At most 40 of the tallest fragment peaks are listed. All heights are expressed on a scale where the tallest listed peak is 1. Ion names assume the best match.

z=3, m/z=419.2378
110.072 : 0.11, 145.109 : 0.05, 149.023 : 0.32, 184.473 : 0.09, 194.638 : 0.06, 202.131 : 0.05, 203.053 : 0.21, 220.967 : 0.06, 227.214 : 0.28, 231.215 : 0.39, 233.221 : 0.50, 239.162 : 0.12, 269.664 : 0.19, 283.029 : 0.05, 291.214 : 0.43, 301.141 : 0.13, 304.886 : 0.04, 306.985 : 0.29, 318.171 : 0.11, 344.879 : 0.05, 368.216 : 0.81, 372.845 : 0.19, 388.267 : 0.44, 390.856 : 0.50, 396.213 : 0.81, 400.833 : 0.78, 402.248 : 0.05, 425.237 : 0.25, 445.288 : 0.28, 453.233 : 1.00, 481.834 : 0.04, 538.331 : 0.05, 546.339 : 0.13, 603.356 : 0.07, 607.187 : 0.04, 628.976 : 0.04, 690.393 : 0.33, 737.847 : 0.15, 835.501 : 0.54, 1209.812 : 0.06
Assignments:
291.21 y1 +K(itraq4)
388.27 y2 +P
194.64 y2++
445.29 y3 +G
546.34 y4 +T
603.36 y5 +G
690.39 y6 +S
402.25 y7++ +L
202.13 b1 +(itraq4)-G
396.21 b3 +GH
453.23 b4 +G
318.17 b6-H2O++
368.22 a3
425.24 a4
110.07 H immonium
145.11 whole tag
Putative IDs:
  (itraq4)-GGHGLSGTGPK(itraq4): 0.99
Modifications: an iTRAQ 4-plex tag on the N-terminus and an iTRAQ 4-plex tag on K11 | Chemical formula: C48[13C]6H90N16[15N]2O16 | Error: -0.7 ppm | Share of listed intensity explained: 49% | Bonds covered: 9 of 10 | Residues whose order the peaks leave open: G2-H3

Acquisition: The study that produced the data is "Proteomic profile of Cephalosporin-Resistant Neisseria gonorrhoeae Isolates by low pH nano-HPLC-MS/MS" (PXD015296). The sample was prepared from Neisseria gonorrhoeae. Experimental condition: material: cells; medium: GC agar; time: 20 h growth; extract: whole-cell lysate, tryptic peptides; itraq channels: reference strain ATCC 49226 (114) and three cephalosporin-resistant clinical isolates (115, 116, 117). Enzyme used for proteolysis: trypsin. Measured on Q Exactive.